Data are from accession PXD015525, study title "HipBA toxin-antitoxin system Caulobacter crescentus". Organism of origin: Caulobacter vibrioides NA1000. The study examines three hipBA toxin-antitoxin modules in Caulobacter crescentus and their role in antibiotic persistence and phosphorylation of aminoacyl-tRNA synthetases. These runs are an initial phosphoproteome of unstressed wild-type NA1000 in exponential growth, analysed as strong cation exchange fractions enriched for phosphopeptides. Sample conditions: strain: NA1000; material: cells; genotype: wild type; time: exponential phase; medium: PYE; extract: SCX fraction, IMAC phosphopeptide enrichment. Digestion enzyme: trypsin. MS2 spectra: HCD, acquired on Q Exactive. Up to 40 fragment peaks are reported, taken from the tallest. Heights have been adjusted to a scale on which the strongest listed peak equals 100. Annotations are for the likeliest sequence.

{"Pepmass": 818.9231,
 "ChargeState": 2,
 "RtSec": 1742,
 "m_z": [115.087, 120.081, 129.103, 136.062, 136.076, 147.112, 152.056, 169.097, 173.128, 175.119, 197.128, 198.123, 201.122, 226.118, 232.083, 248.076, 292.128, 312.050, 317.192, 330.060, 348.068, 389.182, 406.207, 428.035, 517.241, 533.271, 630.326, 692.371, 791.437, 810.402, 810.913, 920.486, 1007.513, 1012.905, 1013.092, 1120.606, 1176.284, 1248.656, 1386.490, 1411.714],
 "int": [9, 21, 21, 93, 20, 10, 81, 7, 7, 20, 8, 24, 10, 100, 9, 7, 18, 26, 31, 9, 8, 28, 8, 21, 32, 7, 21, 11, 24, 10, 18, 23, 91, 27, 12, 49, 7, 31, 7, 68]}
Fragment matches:
175.12 y1 +R
317.19 y3 +AA
692.37 y6 +FLD
791.44 y7 +V
920.49 y8 +E
1007.51 y9 +S
1120.61 y10 +I
1248.66 y11 +Q
1411.71 y12 +Y
226.12 b2 +PQ
389.18 b3 +Y
517.24 b4 +Q
630.33 b5 +I
198.12 a2
810.40 p-NH3++
173.13 IS-CO internal
201.12 IS internal
292.13 QY internal
533.27 QYQI internal
120.08 imm. F
136.08 imm. Y
Candidate peptides:
1. PQYQISEVFLDAAR (prob. 99%)
Molecular formula: C74H113N19O23; Calculated mass: 1635.8257 Da; Cleavages seen: 9 of 13; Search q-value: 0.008; From protein: Parvulin-like PPIase (CCNA_01759, A0A0H3C8Y4); Protein positions: 205-218; Protein's organism: Caulobacter vibrioides; Neutral mass: 1635.832 Da